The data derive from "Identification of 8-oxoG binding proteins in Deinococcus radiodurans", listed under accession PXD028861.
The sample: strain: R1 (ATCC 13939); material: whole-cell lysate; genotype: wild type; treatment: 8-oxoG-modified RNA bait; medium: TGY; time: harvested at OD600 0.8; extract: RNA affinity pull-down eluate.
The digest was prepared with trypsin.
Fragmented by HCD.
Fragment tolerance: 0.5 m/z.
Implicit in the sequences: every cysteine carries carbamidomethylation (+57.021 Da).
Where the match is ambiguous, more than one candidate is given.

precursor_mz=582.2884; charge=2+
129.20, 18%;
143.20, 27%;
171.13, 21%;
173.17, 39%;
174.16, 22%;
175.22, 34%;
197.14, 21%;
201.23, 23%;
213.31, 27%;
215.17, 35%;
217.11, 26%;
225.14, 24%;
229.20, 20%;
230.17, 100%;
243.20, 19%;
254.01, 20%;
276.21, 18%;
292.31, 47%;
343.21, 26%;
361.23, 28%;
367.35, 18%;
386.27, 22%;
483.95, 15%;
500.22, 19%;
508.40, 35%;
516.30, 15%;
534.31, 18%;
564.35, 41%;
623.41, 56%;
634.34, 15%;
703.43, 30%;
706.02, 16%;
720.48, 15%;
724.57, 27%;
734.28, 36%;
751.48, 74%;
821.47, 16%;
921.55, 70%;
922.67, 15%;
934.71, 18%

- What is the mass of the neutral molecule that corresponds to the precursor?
  1162.562 Da. Working: subtract the proton mass 1.00728 from the m/z, then multiply by 2.

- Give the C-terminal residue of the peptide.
  R, that is, arginine.

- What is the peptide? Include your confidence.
  ELGLQDFADR
Reliability: firm, 99%

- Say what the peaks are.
  175.22	y1
215.17	a2
225.14	b2-H2O
243.20	b2
343.21	y3-H2O
361.23	y3
508.40	y4
623.41	y5
751.48	y6
921.55	y8
922.67	y8 isotope

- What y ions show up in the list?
  y1, y3, y4, y5, y6 and y8.